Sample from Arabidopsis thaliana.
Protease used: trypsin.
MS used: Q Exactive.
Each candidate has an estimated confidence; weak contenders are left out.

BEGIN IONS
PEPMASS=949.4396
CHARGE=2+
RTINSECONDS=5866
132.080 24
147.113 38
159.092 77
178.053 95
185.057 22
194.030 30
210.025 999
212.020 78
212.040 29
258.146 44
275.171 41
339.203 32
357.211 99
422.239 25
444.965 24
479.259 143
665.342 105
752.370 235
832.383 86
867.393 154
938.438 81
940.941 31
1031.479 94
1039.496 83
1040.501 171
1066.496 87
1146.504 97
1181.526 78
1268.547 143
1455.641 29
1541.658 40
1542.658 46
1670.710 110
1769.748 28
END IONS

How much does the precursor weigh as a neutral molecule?
With 1.00728 as the proton mass, (m/z − 1.00728) × 2 = 1896.865 Da.

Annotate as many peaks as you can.
752.370 is y6; 867.393 is y7; 1268.547 is y11; 479.259 is y4; 1670.710 is y14; 665.342 is y5; 357.211 is b3; 1146.504 is b10; 1031.479 is b9; 1066.496 is y9; 832.383 is b7; 938.438 is y8; 1181.526 is y10; 159.092 is immonium W; 1542.658 is y13 M+1; 258.146 is y2-NH3; 275.171 is y2; 1541.658 is y13; 147.113 is y1; 339.203 is b3-H2O; 940.941 is prec-NH3++; 1769.748 is y15; 422.239 is y3

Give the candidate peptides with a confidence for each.
KVESWSDQAN[Deamidated]SWGFQK
Confidence: 99%